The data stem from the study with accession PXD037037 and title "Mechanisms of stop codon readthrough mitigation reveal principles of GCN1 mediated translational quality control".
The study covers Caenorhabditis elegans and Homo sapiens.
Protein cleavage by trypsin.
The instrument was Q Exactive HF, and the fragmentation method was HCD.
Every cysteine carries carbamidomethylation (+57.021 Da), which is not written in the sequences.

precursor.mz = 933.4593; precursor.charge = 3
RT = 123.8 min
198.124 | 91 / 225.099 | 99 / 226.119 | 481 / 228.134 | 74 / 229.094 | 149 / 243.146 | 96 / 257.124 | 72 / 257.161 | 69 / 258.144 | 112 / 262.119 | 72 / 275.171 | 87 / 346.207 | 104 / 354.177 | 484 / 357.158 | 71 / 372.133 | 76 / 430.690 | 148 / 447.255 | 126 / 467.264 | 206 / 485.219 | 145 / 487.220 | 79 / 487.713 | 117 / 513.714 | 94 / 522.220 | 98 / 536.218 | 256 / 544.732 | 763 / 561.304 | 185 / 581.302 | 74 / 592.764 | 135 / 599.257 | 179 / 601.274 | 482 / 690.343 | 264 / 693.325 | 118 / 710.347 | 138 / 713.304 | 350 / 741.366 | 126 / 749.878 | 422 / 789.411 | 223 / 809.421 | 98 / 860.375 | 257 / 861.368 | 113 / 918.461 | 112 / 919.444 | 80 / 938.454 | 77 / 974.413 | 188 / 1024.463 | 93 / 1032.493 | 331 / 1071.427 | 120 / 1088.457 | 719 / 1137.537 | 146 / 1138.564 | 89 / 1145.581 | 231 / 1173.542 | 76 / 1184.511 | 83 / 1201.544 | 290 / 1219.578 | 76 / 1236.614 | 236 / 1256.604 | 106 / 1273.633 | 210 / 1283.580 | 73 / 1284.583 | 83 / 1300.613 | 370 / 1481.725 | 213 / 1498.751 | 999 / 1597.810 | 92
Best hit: HSM[+15.9949]LNNFNNIVPQQLNEVENTAQK [0.99]
PTMs: oxidation on M3 | Theoretical neutral mass: 2797.3453 Da | Matched intensity: 92% | Protein match: Stress-induced protein 1 (sip-1, Q20363) | Location: 29-52 | Species: Caenorhabditis elegans | Neutral mass: 2797.356 Da
Peak assignments:
y2 +QK	275.17
y3 +A	346.21
y4 +T	447.26
y5 +N	561.30
y6 +E	690.34
y7 +V	789.41
y8 +E	918.46
y9 +N	1032.49
y10 +L	1145.58
y11 +Q	1273.63
y13 +PQ	1498.75
y13(2+)	749.88
y14 +V	1597.81
b2 +HS	225.10
b3 +M[+15.9949]	372.13
b4 +L	485.22
b5 +N	599.26
b6 +N	713.30
b6(2+)	357.16
b7 +F	860.38
b7(2+)	430.69
b8 +N	974.41
b8(2+)	487.71
b9 +N	1088.46
b9(2+)	544.73
b10 +I	1201.54
b10(2+)	601.27
b11 +V	1300.61
y2-H2O	257.16
y2-NH3	258.14
y11-NH3	1256.60
y13-NH3	1481.73
y13-NH3(2+)	741.37
b9-CH4SO	1024.46
b9-NH3	1071.43
b9-NH3(2+)	536.22
b10-CH4SO	1137.54
b10-NH3	1184.51
b10-NH3(2+)	592.76
b11-CH4SO	1236.61
b11-NH3	1283.58
a10	1173.54
int. PQ-CO	198.12
int. PQ	226.12
int. LN	228.13
int. NN	229.09
int. QQ	257.12
int. NF	262.12
int. PQQ	354.18
int. PQQL	467.26
int. PQQLN	581.30
int. PQQLNE	710.35
b11-NH3+i	1284.58